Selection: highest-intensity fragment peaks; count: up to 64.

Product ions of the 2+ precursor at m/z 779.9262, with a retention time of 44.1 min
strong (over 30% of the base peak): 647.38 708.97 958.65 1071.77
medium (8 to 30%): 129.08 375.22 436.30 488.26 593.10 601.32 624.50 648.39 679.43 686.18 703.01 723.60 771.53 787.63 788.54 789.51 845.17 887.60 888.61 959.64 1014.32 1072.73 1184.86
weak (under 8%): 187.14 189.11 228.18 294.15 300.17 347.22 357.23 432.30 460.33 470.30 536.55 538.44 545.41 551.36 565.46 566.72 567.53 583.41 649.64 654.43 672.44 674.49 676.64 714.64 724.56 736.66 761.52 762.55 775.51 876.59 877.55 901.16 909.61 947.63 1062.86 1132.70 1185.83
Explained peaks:
432.30	y3 +REK
545.41	y4 +I
674.49	y5 +E
788.54	y6 +N
887.60	y7 +V
958.65	y8 +A
1071.77	y9 +L
536.55	y9^2
1184.86	y10 +I
593.10	y10^2
686.18	y12^2 +GE
736.66	y13^2 +T
189.11	b2 +ST
375.22	b4 +GE
488.26	b5 +I
601.32	b6 +L
672.44	b7 +A
228.18	b3-H2O
357.23	b4-H2O
470.30	b5-H2O
583.41	b6-H2O
654.43	b7-H2O
347.22	a4
460.33	a5
789.51	y6 13C
888.61	y7 13C
959.64	y8 13C
1072.73	y9 13C
1185.83	y10 13C
Call: STGEILAVNEIREK, 99%
Elemental formula: C66H115N19O24 | Monoisotopic mass: 1557.8362 Da | Mass error: +1.0 ppm | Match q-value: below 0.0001 | Organism: Toxoplasma gondii | Observed mass: 1557.838 Da | Stretches of unproven order: G3-E4, R12-K14

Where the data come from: The material is from Toxoplasma gondii. The protein sample was treated with trypsin for digestion. What were the spectra measured on? Orbitrap Eclipse. Fragments were measured at unit resolution, so match them within 0.5 m/z.